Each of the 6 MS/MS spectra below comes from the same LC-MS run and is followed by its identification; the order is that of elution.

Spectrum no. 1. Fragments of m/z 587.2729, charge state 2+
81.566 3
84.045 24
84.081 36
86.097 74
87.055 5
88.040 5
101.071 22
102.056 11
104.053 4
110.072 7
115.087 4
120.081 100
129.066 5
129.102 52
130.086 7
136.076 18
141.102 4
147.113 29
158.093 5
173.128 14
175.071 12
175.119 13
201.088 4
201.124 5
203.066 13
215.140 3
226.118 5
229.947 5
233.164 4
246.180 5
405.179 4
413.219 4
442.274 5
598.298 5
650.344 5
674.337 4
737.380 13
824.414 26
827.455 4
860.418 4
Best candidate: DSFSSFQEVK (confident, 99%)
Elemental formula: C52H76N12O19
Calculated mass: 1172.5350 Da
Residues the ladder does not order: D1-S2, F6-E8
Annotation:
81.566 3 none
84.045 24 Imm-E-H2O
84.081 36 Imm-K-NH3
86.097 74 none
87.055 5 none
88.040 5 a1
101.071 22 Imm-Q
102.056 11 Imm-E
104.053 4 none
110.072 7 none
115.087 4 none
120.081 100 Imm-F
129.066 5 none
129.102 52 y1-H2O
130.086 7 y1-NH3
136.076 18 none
141.102 4 none
147.113 29 y1
158.093 5 none
173.128 14 none
175.071 12 a2
175.119 13 none
201.088 4 none
201.124 5 none
203.066 13 b2
215.140 3 none
226.118 5 none
229.947 5 none
233.164 4 none
246.180 5 y2
405.179 4 none
413.219 4 none
442.274 5 none
598.298 5 none
650.344 5 y5
674.337 4 none
737.380 13 y6
824.414 26 y7
827.455 4 none
860.418 4 none

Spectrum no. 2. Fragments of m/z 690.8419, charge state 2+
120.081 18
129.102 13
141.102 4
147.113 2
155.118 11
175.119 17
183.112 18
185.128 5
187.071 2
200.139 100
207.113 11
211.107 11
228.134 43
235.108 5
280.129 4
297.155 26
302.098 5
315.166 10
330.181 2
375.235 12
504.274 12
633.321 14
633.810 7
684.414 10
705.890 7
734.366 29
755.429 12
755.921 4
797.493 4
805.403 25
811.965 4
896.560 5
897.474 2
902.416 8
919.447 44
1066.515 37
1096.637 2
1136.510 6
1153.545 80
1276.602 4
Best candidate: NLSFNATEESIR (confident, 99%)
Elemental formula: C58H93N17O22
Calculated mass: 1379.6681 Da
Residues the ladder does not order: N1-L2, S10-I11
Annotation:
120.081 18 Imm-F
129.102 13 none
141.102 4 none
147.113 2 none
155.118 11 none
175.119 17 y1
183.112 18 none
185.128 5 none
187.071 2 none
200.139 100 a2
207.113 11 int(SF-CO)
211.107 11 b2-NH3
228.134 43 b2
235.108 5 int(SF)
280.129 4 none
297.155 26 b3-H2O
302.098 5 none
315.166 10 b3
330.181 2 none
375.235 12 y3
504.274 12 y4
633.321 14 y5
633.810 7 none
684.414 10 none
705.890 7 none
734.366 29 y6
755.429 12 none
755.921 4 none
797.493 4 none
805.403 25 y7
811.965 4 none
896.560 5 none
897.474 2 none
902.416 8 y8-NH3
919.447 44 y8
1066.515 37 y9
1096.637 2 none
1136.510 6 y10-NH3
1153.545 80 y10
1276.602 4 none

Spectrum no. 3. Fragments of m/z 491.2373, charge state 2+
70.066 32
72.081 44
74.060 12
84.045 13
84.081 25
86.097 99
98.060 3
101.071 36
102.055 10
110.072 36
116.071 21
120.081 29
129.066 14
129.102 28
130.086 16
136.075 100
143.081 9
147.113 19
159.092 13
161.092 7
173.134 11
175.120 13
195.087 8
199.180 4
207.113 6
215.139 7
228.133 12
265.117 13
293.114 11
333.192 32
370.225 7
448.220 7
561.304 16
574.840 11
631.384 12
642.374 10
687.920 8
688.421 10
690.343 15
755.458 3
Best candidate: GAYELDWK (confident, 99%)
Elemental formula: C46H64N10O14
Calculated mass: 980.4603 Da
Residues the ladder does not order: G1-A2
Annotation:
70.066 32 none
72.081 44 none
74.060 12 none
84.045 13 Imm-E-H2O
84.081 25 Imm-K-NH3
86.097 99 Imm-L/I
98.060 3 none
101.071 36 a2
102.055 10 Imm-E
110.072 36 none
116.071 21 none
120.081 29 none
129.066 14 b2
129.102 28 y1-H2O
130.086 16 y1-NH3
136.075 100 Imm-Y
143.081 9 none
147.113 19 y1
159.092 13 Imm-W
161.092 7 none
173.134 11 none
175.120 13 none
195.087 8 none
199.180 4 none
207.113 6 none
215.139 7 none
228.133 12 none
265.117 13 int(YE-CO)
293.114 11 int(YE)
333.192 32 y2
370.225 7 none
448.220 7 y3
561.304 16 y4
574.840 11 none
631.384 12 none
642.374 10 none
687.920 8 none
688.421 10 none
690.343 15 y5
755.458 3 none

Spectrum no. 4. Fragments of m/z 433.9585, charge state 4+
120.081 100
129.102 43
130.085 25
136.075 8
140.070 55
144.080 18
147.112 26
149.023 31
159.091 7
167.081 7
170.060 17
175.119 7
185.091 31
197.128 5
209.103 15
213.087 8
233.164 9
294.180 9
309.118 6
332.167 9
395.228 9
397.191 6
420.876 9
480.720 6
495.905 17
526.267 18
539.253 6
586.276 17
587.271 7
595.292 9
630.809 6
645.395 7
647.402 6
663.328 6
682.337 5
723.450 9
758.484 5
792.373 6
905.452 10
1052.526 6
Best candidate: ETNGAAHFLEHMTFK (confident, 99%)
Elemental formula: C77H113N21O23S
Calculated mass: 1731.8039 Da
Residues the ladder does not order: E1-A5
Annotation:
120.081 100 Imm-F
129.102 43 y1-H2O
130.085 25 y1-NH3
136.075 8 none
140.070 55 none
144.080 18 none
147.112 26 y1
149.023 31 none
159.091 7 none
167.081 7 none
170.060 17 none
175.119 7 none
185.091 31 none
197.128 5 none
209.103 15 int(AH)
213.087 8 b2-H2O
233.164 9 none
294.180 9 y2
309.118 6 none
332.167 9 y5^2
395.228 9 y3
397.191 6 none
420.876 9 y10^3
480.720 6 none
495.905 17 none
526.267 18 y4
539.253 6 none
586.276 17 none
587.271 7 none
595.292 9 y9^2
630.809 6 y10^2
645.395 7 none
647.402 6 none
663.328 6 y5
682.337 5 none
723.450 9 none
758.484 5 none
792.373 6 y6
905.452 10 y7
1052.526 6 y8

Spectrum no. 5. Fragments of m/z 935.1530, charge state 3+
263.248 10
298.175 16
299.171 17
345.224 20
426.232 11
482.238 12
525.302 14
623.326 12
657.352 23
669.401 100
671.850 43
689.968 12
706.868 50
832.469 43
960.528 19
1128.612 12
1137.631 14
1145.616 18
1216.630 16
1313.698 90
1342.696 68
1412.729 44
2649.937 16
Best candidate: TTIAGVIGAAAAYNDTPAGQQYPVQGLR (probable, 90%)
Elemental formula: C123H195N35O40
Calculated mass: 2802.4301 Da
Residues the ladder does not order: T1-T16, P17-A18, G19-Q20, P23-Q25, G26-R28
Annotation:
263.248 10 none
298.175 16 b3-H2O
299.171 17 int(QGL)
345.224 20 y3
426.232 11 b5-H2O
482.238 12 int(PAGQQ)
525.302 14 b6-H2O
623.326 12 none
657.352 23 y12^2
669.401 100 y6
671.850 43 none
689.968 12 none
706.868 50 none
832.469 43 y7
960.528 19 y8
1128.612 12 none
1137.631 14 none
1145.616 18 y10
1216.630 16 none
1313.698 90 y12
1342.696 68 y27-H2O^2
1412.729 44 none
2649.937 16 none

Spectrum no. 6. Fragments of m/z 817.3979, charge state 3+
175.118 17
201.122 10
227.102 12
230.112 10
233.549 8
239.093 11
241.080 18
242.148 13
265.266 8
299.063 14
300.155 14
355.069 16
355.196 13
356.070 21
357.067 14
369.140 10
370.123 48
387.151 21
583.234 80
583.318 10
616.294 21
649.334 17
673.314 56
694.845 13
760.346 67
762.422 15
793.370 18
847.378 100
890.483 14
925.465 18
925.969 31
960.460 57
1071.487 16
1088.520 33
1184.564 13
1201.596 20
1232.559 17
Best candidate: QEEVDPEKFFLQLSSGPENEK (probable, 90%)
Elemental formula: C108H164N26O39
Calculated mass: 2449.1649 Da
Residues the ladder does not order: Q1-E3, V4-D5, P6-F10, P17-K21
Annotation:
175.118 17 none
201.122 10 int(LS)
227.102 12 int(PE)
230.112 10 a2
233.549 8 none
239.093 11 none
241.080 18 b2-NH3
242.148 13 int(LQ)
265.266 8 none
299.063 14 none
300.155 14 none
355.069 16 none
355.196 13 int(PEK)
356.070 21 none
357.067 14 none
369.140 10 b3-H2O
370.123 48 b3-NH3
387.151 21 b3
583.234 80 b5-H2O
583.318 10 none
616.294 21 y5
649.334 17 int(PEKFF)
673.314 56 y6
694.845 13 none
760.346 67 y7
762.422 15 int(PEKFFL)
793.370 18 none
847.378 100 y8
890.483 14 none
925.465 18 y16^2
925.969 31 y16^2 iso1
960.460 57 y9
1071.487 16 y10-NH3
1088.520 33 y10
1184.564 13 none
1201.596 20 y11
1232.559 17 none

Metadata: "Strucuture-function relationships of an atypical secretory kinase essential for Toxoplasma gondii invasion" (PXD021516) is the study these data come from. Organism: Toxoplasma gondii GT1. RON4 immunoprecipitate run into SDS-PAGE gel, in-gel trypsin digestion, nanoLC (Easy nLC 1000, C18) on Q Exactive Plus Orbitrap. Protease used: trypsin. The data come from Q Exactive Plus.